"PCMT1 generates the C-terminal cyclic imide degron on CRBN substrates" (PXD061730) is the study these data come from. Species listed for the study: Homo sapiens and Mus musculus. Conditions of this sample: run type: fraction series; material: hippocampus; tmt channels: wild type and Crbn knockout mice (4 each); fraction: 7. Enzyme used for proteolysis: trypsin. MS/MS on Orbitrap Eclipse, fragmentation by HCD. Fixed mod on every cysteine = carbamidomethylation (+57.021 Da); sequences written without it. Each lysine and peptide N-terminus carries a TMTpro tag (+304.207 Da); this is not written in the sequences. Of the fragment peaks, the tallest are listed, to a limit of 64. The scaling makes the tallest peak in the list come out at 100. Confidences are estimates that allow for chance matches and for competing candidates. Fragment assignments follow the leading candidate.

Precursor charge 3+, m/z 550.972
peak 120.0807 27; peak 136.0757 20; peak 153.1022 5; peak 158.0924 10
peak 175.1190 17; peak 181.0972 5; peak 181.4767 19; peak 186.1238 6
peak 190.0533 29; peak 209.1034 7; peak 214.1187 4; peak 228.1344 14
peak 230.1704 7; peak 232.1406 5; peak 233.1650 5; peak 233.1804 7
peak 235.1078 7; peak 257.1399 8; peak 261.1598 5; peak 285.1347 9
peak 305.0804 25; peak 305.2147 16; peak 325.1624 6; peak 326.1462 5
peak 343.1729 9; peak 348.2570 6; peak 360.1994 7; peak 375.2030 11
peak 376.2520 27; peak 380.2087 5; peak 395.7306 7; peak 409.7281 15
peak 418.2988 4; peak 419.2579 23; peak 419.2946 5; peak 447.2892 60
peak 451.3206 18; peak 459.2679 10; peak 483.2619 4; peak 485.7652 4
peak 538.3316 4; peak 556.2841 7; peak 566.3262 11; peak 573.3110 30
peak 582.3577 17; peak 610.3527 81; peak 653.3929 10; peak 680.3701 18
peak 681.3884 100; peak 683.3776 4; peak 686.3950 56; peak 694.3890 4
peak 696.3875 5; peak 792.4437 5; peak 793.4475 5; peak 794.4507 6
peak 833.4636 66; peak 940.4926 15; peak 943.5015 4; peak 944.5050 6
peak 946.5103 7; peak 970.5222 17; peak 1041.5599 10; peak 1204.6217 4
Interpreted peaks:
175.1190  y1 +R
232.1406  y2 +G
360.1994  y3 +Q
459.2679  y4 +V
573.3110  y5 +N
686.3950  y6 +L
833.4636  y7 +F
970.5222  y8 +H
485.7652  y8^2
1041.5599  y9 +A
1204.6217  y10 +Y
376.2520  b1 +A
447.2892  b2 +A
610.3527  b3 +Y
681.3884  b4 +A
409.7281  b5^2 +H
483.2619  b6^2 +F
158.0924  y1-17
343.1729  y3-17
556.2841  y5-17
348.2570  a1
419.2946  a2
582.3577  a3
653.3929  a4
186.1238  NV-28 internal
209.1034  AH internal
214.1187  NV internal
228.1344  LN internal
233.1650  FL-28 internal
235.1078  AY internal
257.1399  HF-28 internal
261.1598  FL internal
285.1347  HF internal
375.2030  FLN internal
120.0807  imm(F)
136.0757  imm(Y)
305.2147  cleaved tag
Candidate: AAYAHFLNVQGR
ID confidence: very strong
Mods: only the fixed ones
Explained intensity: 73%
Organism: Mus musculus
Residues whose order the peaks leave open: none